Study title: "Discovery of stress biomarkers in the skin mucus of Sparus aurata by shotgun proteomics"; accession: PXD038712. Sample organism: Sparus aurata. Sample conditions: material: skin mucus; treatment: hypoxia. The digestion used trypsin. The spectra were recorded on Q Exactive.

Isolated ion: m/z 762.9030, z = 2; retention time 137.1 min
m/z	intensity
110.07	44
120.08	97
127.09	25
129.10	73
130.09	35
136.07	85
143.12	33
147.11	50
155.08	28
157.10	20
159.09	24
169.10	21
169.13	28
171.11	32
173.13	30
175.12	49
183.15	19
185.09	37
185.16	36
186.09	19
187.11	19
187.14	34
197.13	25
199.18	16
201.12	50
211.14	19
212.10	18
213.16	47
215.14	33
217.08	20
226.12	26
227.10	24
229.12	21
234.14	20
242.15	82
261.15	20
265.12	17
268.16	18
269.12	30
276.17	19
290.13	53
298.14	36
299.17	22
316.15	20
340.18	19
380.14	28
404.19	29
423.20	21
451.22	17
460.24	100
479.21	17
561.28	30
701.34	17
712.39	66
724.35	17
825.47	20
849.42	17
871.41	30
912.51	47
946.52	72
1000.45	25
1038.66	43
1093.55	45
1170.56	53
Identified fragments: 120.08 (imm(F)), 129.10 (y1-H2O), 130.09 (y1-NH3), 136.07 (imm(Y)), 147.11 (y1), 234.14 (y2), 242.15 (b3), 460.24 (y4), 561.28 (y5), 724.35 (y6), 871.41 (y7), 1000.45 (y8), 1170.56 (y10)
Top hit: AGLLGLEFYTPESK (confidence 99%)
Precursor error: +2.8 ppm | Backbone bonds with an ion: 9 of 13 | Protein: Dipeptidyl peptidase 3 (DPP3, A0A671VIP8) | Organism: Sparus aurata